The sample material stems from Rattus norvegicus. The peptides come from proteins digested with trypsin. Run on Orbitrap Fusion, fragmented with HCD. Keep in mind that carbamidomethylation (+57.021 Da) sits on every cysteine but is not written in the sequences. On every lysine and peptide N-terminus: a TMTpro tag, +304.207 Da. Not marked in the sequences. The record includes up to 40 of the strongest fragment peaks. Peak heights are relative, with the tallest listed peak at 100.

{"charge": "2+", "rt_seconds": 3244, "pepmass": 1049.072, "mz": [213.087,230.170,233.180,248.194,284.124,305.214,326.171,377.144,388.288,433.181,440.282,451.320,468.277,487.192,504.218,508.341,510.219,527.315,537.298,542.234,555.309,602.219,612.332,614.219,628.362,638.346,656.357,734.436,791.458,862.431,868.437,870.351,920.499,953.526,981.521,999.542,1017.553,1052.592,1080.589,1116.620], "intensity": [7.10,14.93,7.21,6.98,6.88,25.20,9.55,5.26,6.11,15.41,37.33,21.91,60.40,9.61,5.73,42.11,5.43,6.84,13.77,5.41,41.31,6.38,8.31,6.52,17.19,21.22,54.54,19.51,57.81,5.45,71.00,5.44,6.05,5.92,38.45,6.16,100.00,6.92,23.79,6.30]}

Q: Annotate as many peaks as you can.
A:
y1 +K 451.32
y2 +G 508.34
y4 +PE 734.44
y5 +G 791.46
y6 +E 920.50
y7 +P 1017.55
y8 +V 1116.62
b1 +Y 468.28
b2 +S 555.31
b3 +T 656.36
b5 +PD 868.44
b6 +L 981.52
b7 +V 1080.59
y7-H2O 999.54
b2-H2O 537.30
b3-H2O 638.35
a1 440.28
a2 527.32
a3 628.36
a6 953.53
a7 1052.59
internal PD 213.09
internal PEG 284.12
internal PDL 326.17
internal PEGPE 510.22
whole tag 305.21

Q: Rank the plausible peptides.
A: YSTPDLVPEGPEGK
Certainty: almost certain

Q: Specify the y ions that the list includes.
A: y1, y2, y4, y5, y6, y7 and y8.